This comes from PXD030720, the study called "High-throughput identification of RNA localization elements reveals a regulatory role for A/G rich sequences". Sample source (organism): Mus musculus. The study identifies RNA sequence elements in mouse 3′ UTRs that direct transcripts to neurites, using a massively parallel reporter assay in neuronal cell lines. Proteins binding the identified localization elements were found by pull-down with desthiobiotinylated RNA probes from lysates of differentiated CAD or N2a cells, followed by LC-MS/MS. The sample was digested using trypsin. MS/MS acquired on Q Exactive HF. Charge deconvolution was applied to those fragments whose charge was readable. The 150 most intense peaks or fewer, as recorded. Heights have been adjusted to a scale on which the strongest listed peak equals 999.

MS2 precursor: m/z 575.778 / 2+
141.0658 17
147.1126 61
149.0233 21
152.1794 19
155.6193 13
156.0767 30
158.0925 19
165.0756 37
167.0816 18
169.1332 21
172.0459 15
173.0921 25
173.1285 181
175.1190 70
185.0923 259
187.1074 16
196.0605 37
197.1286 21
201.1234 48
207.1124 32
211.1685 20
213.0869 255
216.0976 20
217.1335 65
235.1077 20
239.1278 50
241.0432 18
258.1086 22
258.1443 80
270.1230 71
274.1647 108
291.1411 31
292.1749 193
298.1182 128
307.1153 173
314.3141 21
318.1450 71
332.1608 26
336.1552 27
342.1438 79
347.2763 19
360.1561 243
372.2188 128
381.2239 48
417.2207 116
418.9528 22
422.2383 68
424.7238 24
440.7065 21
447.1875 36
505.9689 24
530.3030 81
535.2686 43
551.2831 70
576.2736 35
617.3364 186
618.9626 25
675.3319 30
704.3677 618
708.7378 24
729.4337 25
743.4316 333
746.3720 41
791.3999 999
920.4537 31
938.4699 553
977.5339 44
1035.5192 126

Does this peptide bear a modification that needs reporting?
Nope.

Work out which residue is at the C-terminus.
It is arginine (R).

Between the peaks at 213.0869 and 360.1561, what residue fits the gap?
With a residue mass of 147.0684, phenylalanine (F) matches the gap of 147.0692.

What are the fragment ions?
791.3999 y7; 704.3677 y6; 938.4699 y8; 185.0923 a2; 213.0869 b2; 360.1561 b3; 617.3364 y5; 173.1285 int SL-CO; 1035.5192 y9; 417.2207 y3; 530.3030 y4; 342.1438 b3-H2O; 175.1190 y1; 201.1234 int SL; 447.1875 b4; 207.1124 int FS-CO; 920.4537 y8-H2O; 332.1608 a3; 235.1077 int FS; 158.0925 y1-NH3

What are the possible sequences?
DPFSSSLQNR
Estimated probability: 99%
Competing matches: nothing close

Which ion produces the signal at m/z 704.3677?
m/z 704.3677 is y6: the last 6 residues (SSLQNR), charge 1+.

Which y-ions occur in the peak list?
y1, y3, y4, y5, y6, y7, y8 and y9.

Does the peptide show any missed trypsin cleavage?
No missed sites.

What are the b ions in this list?
b2, b3 and b4.